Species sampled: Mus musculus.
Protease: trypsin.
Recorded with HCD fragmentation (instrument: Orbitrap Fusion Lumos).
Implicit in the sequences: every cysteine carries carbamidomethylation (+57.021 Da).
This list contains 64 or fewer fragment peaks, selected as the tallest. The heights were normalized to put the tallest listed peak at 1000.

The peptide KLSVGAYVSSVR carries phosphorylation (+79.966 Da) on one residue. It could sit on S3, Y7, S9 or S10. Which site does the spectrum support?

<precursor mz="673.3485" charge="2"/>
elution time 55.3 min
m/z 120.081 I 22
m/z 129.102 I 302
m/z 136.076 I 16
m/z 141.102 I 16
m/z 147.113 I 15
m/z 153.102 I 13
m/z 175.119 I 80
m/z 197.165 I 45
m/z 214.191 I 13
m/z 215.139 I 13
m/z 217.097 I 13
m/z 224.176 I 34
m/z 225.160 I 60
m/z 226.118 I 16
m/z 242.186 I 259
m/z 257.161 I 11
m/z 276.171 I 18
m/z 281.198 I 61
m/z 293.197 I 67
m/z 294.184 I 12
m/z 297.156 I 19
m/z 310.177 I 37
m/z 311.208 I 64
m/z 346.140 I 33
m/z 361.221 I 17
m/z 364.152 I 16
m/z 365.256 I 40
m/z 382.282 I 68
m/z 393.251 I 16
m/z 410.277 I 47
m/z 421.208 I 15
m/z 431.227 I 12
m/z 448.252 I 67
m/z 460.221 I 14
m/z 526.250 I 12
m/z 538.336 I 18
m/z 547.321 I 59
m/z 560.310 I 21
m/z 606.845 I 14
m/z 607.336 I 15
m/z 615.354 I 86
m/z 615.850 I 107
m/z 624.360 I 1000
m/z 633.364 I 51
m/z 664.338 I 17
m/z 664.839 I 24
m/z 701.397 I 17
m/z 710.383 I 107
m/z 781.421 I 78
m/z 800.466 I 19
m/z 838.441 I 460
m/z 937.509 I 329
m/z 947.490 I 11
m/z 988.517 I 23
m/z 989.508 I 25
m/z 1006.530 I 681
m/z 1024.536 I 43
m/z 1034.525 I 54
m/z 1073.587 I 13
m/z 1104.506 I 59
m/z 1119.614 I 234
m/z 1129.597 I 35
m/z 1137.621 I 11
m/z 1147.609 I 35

Site = S3; peptide = KLS[+79.9663]VGAYVSSVR. For y6 at 710.383, y8 at 838.441 and y9 at 937.509, S3 gives a match and placement on Y7 gives none. Supporting ion data: y6 at 710.383, y8 at 838.441 and y9 at 937.509. Fit: S3, not S9. y6 at 710.383, y8 at 838.441 and y9 at 937.509 will fit S3 but will not fit S10.

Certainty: confident
Annotation: Y immonium (136.076); y1 (175.119); a2 (214.191); b2-H2O (224.176); b2-NH3 (225.160); b2 (242.186); y2-NH3 (257.161); b3-H3PO4 (311.208); y3 (361.221); b4-H3PO4 (410.277); internal-AYVS (421.208); y4-NH3 (431.227); y4 (448.252); b6-H3PO4 (538.336); y5 (547.321); y11-H3PO4^2 (560.310); precursor-H3PO4^2 (624.360); precursor-H2O^2 (664.338); precursor-NH3^2 (664.839); b7-H3PO4 (701.397); y6 (710.383); y7 (781.421); b8-H3PO4 (800.466); y8 (838.441); y9 (937.509); y10-H3PO4 (1006.530); y10 (1104.506); y11-H3PO4 (1119.614)